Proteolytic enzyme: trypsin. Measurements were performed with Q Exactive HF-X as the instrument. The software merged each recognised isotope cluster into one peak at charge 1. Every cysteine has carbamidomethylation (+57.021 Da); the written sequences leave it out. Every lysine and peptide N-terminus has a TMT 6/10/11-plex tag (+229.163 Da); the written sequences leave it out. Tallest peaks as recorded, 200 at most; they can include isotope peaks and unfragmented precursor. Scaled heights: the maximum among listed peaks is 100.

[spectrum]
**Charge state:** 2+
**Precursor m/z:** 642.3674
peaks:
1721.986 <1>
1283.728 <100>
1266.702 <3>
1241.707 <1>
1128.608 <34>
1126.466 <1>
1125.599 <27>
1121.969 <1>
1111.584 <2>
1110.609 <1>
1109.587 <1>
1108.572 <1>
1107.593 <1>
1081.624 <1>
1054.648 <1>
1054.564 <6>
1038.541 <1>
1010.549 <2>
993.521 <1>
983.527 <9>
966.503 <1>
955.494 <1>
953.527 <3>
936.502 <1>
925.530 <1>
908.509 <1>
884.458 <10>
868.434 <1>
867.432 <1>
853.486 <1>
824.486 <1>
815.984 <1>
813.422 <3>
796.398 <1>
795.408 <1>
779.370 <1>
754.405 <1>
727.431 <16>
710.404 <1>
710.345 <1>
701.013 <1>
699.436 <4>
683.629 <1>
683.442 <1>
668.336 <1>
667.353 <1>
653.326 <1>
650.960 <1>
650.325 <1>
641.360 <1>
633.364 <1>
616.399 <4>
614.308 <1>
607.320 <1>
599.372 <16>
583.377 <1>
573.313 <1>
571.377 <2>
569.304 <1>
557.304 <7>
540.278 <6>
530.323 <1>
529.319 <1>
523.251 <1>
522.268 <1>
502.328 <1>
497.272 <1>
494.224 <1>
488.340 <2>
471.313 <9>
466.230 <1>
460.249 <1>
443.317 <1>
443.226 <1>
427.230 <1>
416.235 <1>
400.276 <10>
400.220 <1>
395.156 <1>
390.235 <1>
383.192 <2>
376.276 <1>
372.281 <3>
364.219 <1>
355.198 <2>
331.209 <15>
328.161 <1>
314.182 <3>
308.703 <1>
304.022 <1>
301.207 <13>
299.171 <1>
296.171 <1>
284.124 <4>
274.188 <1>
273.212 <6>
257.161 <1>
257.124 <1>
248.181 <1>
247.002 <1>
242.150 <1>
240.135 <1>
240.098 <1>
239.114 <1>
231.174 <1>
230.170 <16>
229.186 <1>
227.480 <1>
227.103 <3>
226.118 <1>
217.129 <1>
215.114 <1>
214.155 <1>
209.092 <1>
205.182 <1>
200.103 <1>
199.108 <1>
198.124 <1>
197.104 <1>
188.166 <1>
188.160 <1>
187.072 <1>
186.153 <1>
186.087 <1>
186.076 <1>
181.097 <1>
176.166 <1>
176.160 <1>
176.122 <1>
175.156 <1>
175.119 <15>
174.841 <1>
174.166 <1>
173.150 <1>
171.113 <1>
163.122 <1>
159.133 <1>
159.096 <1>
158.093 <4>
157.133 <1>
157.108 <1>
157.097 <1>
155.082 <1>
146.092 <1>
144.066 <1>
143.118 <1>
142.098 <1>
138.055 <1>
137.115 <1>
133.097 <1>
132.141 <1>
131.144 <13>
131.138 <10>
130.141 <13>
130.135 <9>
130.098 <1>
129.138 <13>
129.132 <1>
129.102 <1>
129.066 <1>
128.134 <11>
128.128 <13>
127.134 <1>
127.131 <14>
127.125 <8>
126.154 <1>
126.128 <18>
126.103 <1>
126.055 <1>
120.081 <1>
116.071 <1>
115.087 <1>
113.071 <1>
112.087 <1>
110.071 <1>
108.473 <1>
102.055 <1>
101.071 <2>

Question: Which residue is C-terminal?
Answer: That is arginine (R).

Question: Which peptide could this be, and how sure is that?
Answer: AVAQQPEGVR
Match probability: 0.99
Alternative assignments: none

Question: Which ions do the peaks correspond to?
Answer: 101.071 Imm-Q; 102.055 Imm-E; 112.087 Imm-R-NH3; 126.128 reporter; 127.125 reporter; 127.131 reporter; 127.134 reporter; 128.128 reporter; 128.134 reporter; 129.132 reporter; 129.138 reporter; 130.135 reporter; 130.141 reporter; 131.138 reporter; 131.144 reporter; 132.141 reporter+i; 157.108 y1-H2O; 158.093 y1-NH3; 159.096 y1-NH3+i; 175.119 y1; 176.122 y1+i; 230.170 intact tag; 231.174 intact tag+i; 257.161 y2-NH3; 273.212 a1; 274.188 y2; 284.124 internal-PEG; 299.171 internal-VAQ; 301.207 b1; 314.182 y3-NH3; 328.161 internal-AQQ; 331.209 y3; 372.281 a2; 383.192 internal-PEGV; 400.276 b2; 427.230 internal-VAQQ; 443.226 y4-NH3; 443.317 a3; 460.249 y4; 471.313 b3; 540.278 y5-NH3; 557.304 y5; 571.377 a4; 599.372 b4; 633.364 prec-H2O²⁺; 667.353 y6-H2O; 668.336 y6-NH3; 699.436 a5; 710.404 b5-NH3; 727.431 b5; 795.408 y7-H2O; 796.398 y7-NH3; 813.422 y7; 824.486 b6; 867.432 y8-NH3; 868.434 y8-NH3+i; 884.458 y8; 925.530 a7; 936.502 b7-NH3; 953.527 b7; 966.503 y9-NH3; 983.527 y9; 993.521 b8-NH3; 1010.549 b8; 1283.728 prec